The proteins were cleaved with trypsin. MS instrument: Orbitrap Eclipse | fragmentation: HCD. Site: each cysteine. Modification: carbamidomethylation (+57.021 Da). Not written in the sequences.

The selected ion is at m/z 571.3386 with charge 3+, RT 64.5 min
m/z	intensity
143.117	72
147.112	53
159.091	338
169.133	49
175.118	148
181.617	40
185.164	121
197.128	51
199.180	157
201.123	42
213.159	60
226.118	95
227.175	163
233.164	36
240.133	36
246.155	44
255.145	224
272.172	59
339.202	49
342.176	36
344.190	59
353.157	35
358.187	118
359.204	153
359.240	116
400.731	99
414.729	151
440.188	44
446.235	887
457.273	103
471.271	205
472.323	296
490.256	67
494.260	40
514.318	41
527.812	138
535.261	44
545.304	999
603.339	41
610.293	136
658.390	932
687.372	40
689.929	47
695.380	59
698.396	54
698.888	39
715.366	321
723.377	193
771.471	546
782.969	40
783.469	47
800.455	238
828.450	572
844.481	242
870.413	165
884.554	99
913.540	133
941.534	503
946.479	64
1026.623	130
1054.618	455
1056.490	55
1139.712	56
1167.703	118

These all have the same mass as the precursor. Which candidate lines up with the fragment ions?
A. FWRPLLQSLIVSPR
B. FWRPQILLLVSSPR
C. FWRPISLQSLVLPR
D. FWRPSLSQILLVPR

Choice B (FWRPQILLLVSSPR).

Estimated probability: 99%
Fragment ions: 159.09 imm. W, 175.12 y1, 185.16 int. LV-CO, 199.18 int. IL-CO, 213.16 int. LV, 226.12 int. PQ, 227.18 int. IL, 255.15 y2-NH3, 272.17 y2, 339.20 int. PQI, 342.18 y3-NH3, 358.19 b5++, 359.20 y3, 414.73 b6++, 446.24 y4, 471.27 b7++, 490.26 b3, 527.81 b8++, 545.30 y5, 658.39 y6, 687.37 a5, 689.93 y12++, 715.37 b5, 771.47 y7, 782.97 y13++, 783.47 y13++ isotope, 800.46 a6, 828.45 b6, 884.55 y8, 913.54 a7, 941.53 b7, 1026.62 a8, 1054.62 b8, 1139.71 a9, 1167.70 b9